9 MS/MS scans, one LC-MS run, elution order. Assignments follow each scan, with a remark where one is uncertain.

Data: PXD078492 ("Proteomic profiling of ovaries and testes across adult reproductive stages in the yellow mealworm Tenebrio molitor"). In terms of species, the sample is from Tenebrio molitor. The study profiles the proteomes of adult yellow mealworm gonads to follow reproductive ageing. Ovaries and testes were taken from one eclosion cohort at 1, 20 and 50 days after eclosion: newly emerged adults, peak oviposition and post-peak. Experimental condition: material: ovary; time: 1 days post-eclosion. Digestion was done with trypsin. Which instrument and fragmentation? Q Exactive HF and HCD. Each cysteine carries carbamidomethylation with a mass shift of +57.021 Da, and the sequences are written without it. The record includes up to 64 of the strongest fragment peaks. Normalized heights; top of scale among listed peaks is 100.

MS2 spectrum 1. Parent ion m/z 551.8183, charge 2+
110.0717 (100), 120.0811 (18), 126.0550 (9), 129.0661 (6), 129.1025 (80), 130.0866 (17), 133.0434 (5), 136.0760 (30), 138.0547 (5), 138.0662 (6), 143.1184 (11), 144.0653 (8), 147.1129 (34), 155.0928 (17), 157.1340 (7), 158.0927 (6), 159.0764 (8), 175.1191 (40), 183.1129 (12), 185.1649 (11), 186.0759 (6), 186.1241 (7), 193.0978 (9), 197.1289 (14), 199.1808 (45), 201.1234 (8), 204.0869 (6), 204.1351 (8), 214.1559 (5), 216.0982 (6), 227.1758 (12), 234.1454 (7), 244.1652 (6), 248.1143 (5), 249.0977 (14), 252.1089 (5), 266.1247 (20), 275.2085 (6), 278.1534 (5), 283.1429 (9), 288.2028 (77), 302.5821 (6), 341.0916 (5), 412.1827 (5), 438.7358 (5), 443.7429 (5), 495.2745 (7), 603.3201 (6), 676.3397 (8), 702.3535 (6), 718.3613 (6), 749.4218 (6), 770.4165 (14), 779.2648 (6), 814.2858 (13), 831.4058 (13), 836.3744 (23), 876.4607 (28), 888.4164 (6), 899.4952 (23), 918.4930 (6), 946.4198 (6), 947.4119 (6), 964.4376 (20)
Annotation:
| m/z | ion |
|---|---|
| 129.1025 | y1-H2O |
| 130.0866 | y1-NH3 |
| 133.0434 | C(cam) immonium |
| 147.1129 | y1 |
| 199.1808 | a2 |
| 227.1758 | b2 |
| 275.2085 | y2 |
| 438.7358 | y7²⁺ |
| 495.2745 | y8²⁺ |
| 876.4607 | y7 |
Hits:
- IINECVVKK [outside chance, 30%]
- ILNECVVKK [outside chance, 30%]
I/L variants: identical fragment masses.

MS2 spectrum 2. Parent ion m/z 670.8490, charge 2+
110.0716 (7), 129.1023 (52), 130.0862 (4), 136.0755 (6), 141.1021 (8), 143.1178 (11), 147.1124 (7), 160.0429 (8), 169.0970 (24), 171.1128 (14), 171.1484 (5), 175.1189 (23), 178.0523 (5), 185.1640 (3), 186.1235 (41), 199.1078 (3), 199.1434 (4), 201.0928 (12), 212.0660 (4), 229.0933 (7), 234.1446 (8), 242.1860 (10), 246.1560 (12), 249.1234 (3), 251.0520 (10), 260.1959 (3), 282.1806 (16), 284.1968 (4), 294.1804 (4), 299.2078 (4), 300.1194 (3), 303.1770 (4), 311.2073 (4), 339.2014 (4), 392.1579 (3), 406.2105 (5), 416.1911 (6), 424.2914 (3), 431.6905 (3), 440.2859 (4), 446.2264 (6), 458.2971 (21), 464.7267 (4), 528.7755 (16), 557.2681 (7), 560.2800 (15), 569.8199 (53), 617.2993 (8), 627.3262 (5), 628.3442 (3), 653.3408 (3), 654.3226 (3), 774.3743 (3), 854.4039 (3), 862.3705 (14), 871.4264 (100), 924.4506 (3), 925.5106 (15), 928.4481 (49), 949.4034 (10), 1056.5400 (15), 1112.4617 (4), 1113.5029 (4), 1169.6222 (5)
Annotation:
| m/z | ion |
|---|---|
| 175.1189 | y1 |
| 416.1911 | b4 |
| 569.8199 | y10²⁺ |
| 627.3262 | y11²⁺ |
| 628.3442 | y5 |
| 924.4506 | b9 |
| 925.5106 | y8 |
Hits:
- SDGRPLSPNIER [favoured, 75%]
Likely interfering peptide: NNYSPCDESVR [z=2] - b2 229.0933, b3 392.1579, y7 862.3705, y8 949.4034, y9 1112.4617

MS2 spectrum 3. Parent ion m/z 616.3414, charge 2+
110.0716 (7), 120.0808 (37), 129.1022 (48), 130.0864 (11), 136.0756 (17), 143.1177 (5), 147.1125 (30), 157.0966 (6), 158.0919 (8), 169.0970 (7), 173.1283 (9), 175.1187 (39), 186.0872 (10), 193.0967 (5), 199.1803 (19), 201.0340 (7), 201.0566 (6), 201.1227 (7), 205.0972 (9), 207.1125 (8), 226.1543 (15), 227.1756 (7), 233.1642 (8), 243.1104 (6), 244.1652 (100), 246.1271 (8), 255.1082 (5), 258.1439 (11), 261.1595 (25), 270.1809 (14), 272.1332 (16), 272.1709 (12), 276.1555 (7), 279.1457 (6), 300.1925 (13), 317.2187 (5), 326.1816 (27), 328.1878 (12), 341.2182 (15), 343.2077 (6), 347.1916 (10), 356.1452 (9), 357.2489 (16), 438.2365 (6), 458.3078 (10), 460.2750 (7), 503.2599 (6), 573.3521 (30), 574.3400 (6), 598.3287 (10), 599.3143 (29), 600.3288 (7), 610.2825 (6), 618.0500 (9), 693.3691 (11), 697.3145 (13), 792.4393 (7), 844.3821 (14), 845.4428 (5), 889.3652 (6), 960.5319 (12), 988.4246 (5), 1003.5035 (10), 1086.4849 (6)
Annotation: no ion series assigned
Hits: unassigned

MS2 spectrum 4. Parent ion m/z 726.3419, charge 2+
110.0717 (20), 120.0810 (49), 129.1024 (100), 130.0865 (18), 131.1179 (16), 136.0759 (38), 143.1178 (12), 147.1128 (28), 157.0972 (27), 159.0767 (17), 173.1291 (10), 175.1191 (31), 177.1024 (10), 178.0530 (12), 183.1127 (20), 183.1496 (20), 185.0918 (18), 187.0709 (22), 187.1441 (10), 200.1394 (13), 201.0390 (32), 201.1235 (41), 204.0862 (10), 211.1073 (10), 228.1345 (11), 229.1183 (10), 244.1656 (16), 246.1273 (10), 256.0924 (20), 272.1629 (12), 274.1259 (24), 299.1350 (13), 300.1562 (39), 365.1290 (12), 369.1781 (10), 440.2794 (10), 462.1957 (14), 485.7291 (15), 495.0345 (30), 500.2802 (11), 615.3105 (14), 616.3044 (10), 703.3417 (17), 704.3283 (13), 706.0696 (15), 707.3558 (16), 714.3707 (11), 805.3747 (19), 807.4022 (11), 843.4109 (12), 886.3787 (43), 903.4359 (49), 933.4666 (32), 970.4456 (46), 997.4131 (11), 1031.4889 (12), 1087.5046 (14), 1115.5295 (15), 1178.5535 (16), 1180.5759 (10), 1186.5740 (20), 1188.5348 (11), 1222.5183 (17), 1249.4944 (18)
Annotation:
| m/z | ion |
|---|---|
| 120.0810 | F immonium |
| 129.1024 | y1-H2O |
| 130.0865 | y1-NH3 |
| 147.1128 | y1 |
| 246.1273 | a2 |
| 274.1259 | b2 |
| 903.4359 | y8 |
| 1031.4889 | y10 |
| 1178.5535 | y11 |
Hits:
- LCFGAPANCINSK [favoured, 70%]

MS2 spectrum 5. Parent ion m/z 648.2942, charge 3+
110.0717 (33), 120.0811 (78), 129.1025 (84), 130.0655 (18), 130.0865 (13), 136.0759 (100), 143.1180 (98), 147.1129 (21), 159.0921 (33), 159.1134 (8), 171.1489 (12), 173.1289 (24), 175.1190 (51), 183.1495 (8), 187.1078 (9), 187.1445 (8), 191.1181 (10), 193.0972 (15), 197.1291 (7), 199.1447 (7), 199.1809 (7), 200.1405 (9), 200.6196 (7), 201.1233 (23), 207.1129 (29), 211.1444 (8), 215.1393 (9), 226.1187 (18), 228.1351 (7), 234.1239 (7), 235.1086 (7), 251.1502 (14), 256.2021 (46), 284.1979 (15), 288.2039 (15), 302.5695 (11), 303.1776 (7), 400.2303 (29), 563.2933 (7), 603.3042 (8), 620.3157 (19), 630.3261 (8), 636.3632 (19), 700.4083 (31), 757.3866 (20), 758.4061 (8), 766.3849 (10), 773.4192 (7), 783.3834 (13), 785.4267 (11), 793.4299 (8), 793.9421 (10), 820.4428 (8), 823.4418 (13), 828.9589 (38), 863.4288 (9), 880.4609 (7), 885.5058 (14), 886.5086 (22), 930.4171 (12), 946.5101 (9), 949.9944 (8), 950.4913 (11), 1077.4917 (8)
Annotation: no ion series assigned
Hits: not identified

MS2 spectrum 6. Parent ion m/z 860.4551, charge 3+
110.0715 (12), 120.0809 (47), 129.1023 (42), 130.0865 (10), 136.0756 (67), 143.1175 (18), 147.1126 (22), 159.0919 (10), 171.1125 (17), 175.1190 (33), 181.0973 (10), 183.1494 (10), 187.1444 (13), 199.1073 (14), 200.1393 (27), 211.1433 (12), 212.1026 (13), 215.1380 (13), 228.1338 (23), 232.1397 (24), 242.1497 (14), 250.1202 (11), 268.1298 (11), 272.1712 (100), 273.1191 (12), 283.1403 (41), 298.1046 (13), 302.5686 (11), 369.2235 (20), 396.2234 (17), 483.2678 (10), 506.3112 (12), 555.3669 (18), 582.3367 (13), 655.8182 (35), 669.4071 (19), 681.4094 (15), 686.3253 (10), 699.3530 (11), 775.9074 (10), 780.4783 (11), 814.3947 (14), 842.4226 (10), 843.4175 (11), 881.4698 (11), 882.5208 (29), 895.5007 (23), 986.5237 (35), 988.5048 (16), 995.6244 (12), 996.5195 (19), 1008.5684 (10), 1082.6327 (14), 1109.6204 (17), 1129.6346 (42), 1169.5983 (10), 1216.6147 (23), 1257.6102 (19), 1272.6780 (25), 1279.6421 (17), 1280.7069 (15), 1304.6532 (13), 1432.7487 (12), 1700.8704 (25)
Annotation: no ion series assigned
Hits: unknown

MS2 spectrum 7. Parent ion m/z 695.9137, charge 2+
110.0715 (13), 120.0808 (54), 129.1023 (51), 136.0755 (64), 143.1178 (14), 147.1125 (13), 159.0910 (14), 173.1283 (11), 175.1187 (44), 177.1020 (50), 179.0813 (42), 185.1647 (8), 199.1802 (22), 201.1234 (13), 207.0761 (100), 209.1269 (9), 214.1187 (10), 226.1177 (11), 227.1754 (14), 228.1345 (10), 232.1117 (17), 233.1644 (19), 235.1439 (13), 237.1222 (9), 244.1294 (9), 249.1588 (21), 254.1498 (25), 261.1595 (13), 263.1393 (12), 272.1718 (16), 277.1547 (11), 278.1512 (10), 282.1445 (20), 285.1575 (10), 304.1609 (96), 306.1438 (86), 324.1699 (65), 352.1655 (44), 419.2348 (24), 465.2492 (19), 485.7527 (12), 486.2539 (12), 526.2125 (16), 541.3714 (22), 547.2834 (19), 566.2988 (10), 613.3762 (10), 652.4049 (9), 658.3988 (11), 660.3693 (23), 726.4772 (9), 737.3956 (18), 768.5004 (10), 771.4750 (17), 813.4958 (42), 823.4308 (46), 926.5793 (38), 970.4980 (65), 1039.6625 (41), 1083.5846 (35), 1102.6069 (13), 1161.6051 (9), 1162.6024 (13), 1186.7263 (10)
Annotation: no ion series assigned
Hits: none found

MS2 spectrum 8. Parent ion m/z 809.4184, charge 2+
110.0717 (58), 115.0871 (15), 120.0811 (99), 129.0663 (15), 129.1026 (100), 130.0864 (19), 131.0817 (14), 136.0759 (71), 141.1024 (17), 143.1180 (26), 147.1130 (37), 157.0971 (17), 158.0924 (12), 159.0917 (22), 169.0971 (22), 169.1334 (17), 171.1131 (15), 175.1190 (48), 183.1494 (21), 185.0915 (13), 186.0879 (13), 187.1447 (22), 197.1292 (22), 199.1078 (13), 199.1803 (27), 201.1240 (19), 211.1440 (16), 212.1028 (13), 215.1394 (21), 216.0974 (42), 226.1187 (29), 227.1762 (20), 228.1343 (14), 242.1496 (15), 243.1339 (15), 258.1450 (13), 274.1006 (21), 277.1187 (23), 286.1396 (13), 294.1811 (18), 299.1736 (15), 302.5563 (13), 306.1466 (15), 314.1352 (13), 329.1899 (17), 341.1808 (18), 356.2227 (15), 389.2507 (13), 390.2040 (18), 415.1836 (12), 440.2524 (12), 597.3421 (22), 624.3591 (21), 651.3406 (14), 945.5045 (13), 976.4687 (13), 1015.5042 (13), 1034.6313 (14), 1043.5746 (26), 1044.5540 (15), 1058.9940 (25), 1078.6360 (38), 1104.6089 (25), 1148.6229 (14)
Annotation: no ion series assigned
Hits: not identified

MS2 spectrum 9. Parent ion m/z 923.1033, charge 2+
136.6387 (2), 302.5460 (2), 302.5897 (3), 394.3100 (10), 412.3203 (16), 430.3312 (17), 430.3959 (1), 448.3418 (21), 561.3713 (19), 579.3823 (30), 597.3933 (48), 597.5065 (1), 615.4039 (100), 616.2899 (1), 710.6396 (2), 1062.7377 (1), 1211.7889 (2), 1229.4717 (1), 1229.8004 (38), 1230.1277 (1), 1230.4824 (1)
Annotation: no ion series assigned
Hits: no confident match